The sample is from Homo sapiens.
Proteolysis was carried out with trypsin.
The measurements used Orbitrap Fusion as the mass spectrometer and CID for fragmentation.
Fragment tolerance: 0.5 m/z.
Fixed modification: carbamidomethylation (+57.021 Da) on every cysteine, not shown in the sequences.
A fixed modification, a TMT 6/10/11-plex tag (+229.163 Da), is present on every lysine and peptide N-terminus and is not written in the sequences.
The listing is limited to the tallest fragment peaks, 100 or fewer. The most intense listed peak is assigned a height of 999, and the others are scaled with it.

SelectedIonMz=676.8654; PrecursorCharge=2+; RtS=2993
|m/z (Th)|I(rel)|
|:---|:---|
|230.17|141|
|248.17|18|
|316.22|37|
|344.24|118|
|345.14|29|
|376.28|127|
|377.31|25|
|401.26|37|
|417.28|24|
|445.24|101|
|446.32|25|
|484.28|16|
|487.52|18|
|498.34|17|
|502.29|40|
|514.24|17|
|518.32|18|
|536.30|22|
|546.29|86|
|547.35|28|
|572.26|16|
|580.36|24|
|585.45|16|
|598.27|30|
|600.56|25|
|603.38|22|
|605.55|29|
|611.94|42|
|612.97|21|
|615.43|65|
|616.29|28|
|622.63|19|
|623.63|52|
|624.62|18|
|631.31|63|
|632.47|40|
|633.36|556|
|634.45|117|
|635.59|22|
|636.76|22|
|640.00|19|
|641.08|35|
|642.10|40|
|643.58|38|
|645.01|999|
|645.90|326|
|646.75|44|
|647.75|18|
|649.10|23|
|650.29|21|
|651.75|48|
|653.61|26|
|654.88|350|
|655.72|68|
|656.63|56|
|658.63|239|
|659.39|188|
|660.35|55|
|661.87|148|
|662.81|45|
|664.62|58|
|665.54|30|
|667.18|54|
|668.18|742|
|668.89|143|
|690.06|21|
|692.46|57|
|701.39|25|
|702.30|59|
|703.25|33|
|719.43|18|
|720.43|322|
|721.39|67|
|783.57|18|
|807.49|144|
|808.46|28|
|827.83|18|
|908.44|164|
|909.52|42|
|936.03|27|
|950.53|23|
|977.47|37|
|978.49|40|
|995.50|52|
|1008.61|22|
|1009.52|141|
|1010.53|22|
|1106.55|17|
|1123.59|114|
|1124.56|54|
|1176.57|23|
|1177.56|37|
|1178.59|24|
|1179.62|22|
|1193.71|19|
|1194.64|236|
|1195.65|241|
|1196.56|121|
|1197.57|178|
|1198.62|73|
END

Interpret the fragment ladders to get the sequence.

A precursor at m/z 676.8654 with charge 2+ means a neutral mass of 1351.716 Da.

y ladder, starting at 19.018 for water plus a proton, read from the C-terminus:
y1 376.28: +357.26 = K(+229.16)
y2 536.30: +160.02 = C(+57.02)
y4 720.43: +184.13 = a gap that could be A + L/I, or P + S
y5 807.49: +87.06 = S
y6 908.44: +100.95 = T
y7 1009.52: +101.08 = T
Remaining mass between the last y ion and MH+: 343.20 = N with the terminal +229.16

Beginning at a proton (1.007), read the b ions from the N-terminus:
b1 344.24: +343.23 = N with the terminal +229.16
b2 445.24: +101.00 = T
b3 546.29: +101.05 = T
b ion 977.47: +431.18 = a stretch that the mass alone does not identify
Spacing between the final b ion and MH+ minus water: 357.24 = K(+229.16)

From these steps alone: NTTS(184.13 Da)CK.

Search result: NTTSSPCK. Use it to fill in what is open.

SP weighs 184.085, for the gap of 184.13.
Total: 1351.717 Da calculated, 1351.716 Da from the precursor.

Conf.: high
Peak annotations: 316.22 a1 | 344.24 b1 | 376.28 y1 | 377.31 y1 13C | 417.28 a2 | 445.24 b2 | 446.32 b2 13C | 536.30 y2 | 546.29 b3 | 547.35 b3 13C | 633.36 y3 or b4 | 668.18 p-H2O 2+ | 720.43 y4 | 721.39 y4 13C | 807.49 y5 | 808.46 y5 13C | 908.44 y6 | 909.52 y6 13C | 977.47 b7 | 1009.52 y7 | 1010.53 y7 13C